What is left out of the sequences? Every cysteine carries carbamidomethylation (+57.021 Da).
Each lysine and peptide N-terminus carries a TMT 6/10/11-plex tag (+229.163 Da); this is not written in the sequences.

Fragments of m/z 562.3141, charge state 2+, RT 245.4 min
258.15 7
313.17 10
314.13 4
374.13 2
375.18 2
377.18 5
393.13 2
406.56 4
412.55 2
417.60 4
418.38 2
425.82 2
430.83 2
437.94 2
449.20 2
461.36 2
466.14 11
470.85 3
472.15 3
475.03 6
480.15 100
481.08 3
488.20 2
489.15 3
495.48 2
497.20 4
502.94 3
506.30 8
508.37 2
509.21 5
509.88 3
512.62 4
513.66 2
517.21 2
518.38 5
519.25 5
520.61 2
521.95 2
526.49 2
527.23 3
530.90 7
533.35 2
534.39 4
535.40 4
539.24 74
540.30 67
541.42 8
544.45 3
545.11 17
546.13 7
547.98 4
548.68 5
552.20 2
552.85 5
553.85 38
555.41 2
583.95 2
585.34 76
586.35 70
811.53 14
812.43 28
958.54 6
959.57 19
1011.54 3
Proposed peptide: ELIPEFF
Posterior probability: 80%
Peak labels:
313.17: y2
539.24: y4
585.34: b3
811.53: b5
958.54: b6

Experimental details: Sample from Rattus norvegicus. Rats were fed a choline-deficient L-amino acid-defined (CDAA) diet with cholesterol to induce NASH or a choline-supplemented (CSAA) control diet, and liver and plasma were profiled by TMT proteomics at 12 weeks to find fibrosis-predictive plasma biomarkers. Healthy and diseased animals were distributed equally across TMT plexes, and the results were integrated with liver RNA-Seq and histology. Experimental condition: strain: Han Wistar (RjHan:WI); time: 12 weeks on diet; diet: CDAA and CSAA animals mixed in one TMT plex. For digestion, trypsin was used. Instrument: Orbitrap Fusion Lumos, CID. MS2 resolution: low (0.5 m/z tolerance).